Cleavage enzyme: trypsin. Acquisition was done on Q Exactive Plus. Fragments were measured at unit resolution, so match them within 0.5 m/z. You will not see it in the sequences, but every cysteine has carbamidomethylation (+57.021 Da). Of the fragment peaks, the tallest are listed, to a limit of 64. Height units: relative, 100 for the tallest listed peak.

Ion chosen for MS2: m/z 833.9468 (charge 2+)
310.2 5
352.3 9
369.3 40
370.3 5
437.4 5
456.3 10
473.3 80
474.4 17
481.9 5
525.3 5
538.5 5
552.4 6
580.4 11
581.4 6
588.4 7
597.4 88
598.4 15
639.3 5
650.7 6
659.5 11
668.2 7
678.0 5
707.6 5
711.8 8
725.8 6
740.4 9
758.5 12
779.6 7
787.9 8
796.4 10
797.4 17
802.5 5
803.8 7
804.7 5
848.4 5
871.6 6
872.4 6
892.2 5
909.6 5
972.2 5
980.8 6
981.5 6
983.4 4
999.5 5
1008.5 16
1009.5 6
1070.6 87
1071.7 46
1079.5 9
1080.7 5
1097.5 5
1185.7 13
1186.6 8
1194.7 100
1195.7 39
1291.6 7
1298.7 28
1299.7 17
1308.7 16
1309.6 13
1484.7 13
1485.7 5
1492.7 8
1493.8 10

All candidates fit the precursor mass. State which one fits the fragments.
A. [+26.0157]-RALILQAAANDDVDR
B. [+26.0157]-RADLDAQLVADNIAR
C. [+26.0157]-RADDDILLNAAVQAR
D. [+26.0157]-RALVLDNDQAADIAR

B
How many b and y ions does each candidate match? 7 for A, 23 for B, 9 for C and 8 for D.

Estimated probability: 0.85
Fragment assignments: 352.3 b3-NH3+, 369.3 b3+, 370.3 b3+ 13C, 456.3 y4-NH3+, 473.3 y4+, 474.4 y4+ 13C, 580.4 b5-NH3+, 588.4 y5+, 597.4 b5+, 598.4 b5+ 13C, 659.5 y6+, 707.6 y13++, 740.4 y7-H2O+, 758.5 y7+, 779.6 b7-NH3+, 796.4 b7+, 871.6 y8+, 909.6 b8+, 981.5 y9-H2O+, 999.5 y9+, 1008.5 b9+, 1009.5 b9+ 13C, 1070.6 y10+, 1071.7 y10+ 13C, 1079.5 b10+, 1080.7 b10+ 13C, 1185.7 y11+, 1186.6 y11+ 13C, 1194.7 b11+, 1195.7 b11+ 13C, 1291.6 b12-NH3+, 1298.7 y12+, 1299.7 y12+ 13C, 1308.7 b12+, 1309.6 b12+ 13C, 1484.7 y14+, 1485.7 y14+ 13C, 1492.7 b14+